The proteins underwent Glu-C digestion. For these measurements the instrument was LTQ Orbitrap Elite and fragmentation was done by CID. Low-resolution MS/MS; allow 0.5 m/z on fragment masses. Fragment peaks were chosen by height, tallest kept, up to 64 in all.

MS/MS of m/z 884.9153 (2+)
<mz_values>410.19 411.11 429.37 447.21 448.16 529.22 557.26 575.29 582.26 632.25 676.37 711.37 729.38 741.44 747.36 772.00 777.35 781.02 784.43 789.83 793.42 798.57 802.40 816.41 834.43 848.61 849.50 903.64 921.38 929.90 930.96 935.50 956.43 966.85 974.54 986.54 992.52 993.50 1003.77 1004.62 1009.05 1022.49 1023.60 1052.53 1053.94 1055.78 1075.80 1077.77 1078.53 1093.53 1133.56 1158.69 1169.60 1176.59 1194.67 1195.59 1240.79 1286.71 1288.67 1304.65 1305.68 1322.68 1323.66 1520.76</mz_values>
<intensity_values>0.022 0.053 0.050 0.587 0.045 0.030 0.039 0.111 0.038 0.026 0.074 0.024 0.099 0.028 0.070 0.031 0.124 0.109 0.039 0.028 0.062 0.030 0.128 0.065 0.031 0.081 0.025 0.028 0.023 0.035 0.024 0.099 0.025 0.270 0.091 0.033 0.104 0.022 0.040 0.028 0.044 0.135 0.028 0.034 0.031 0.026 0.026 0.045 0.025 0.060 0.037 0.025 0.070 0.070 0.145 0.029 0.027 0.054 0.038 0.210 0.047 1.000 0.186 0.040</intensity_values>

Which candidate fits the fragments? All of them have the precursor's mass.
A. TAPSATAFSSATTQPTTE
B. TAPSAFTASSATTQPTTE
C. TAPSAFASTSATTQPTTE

Which one? A, TAPSATAFSSATTQPTTE.

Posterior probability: 99%
Matched peaks: 410.19 [b5-H2O]; 447.21 [y4]; 448.16 [y4 isotope]; 529.22 [b6]; 557.26 [y5-H2O]; 575.29 [y5]; 582.26 [b7-H2O]; 676.37 [y6]; 729.38 [b8-H2O]; 747.36 [b8]; 777.35 [y7]; 816.41 [b9-H2O]; 834.43 [b9]; 848.61 [y8]; 849.50 [y8 isotope]; 921.38 [b10]; 935.50 [y9]; 974.54 [b11-H2O]; 992.52 [b11]; 993.50 [b11 isotope]; 1022.49 [y10]; 1023.60 [y10 isotope]; 1093.53 [b12]; 1169.60 [y11]; 1176.59 [b13-H2O]; 1194.67 [b13]; 1195.59 [b13 isotope]; 1304.65 [b14-H2O]; 1322.68 [b14]; 1520.76 [b16]